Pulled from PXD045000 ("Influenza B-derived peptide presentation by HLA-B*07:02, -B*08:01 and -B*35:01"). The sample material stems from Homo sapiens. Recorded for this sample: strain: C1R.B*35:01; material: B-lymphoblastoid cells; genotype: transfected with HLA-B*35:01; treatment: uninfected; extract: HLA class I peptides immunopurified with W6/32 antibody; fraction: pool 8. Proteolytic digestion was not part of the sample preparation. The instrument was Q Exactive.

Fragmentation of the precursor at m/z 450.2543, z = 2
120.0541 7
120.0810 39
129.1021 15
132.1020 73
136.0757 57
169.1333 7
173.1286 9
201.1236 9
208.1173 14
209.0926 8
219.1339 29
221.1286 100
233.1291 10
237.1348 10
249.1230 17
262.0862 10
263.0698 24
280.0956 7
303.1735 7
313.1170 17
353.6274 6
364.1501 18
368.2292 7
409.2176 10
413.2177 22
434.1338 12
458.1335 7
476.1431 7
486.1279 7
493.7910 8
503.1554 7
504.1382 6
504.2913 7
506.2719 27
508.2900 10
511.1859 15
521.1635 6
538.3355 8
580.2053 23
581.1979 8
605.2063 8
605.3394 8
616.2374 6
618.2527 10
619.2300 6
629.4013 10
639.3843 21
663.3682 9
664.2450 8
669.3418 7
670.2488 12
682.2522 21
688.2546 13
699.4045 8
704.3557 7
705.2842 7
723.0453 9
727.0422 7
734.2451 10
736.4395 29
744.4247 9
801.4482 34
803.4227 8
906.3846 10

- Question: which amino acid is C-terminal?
  L/I = leucine or isoleucine.

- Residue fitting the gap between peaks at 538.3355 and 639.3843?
  The interval measures 101.0488 and matches threonine (T), residue mass 101.0477.

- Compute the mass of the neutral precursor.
  Computed: 898.494 Da. Method: (m/z − 1.00728) × 2.

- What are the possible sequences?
    YPTAVHVL | very strong, 99%

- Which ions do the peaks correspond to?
  * 132.1020 = y1
* 136.0757 = Y immonium
* 736.4395 = y7
* 506.2719 = int PTAVH
* 639.3843 = y6
* 409.2176 = int TAVH
* 233.1291 = a2
* 605.3394 = int PTAVHV
* 538.3355 = y5
* 669.3418 = b6
* 368.2292 = y3

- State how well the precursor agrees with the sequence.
  The mass error is +3.1 ppm, as the calculated m/z is 450.2529.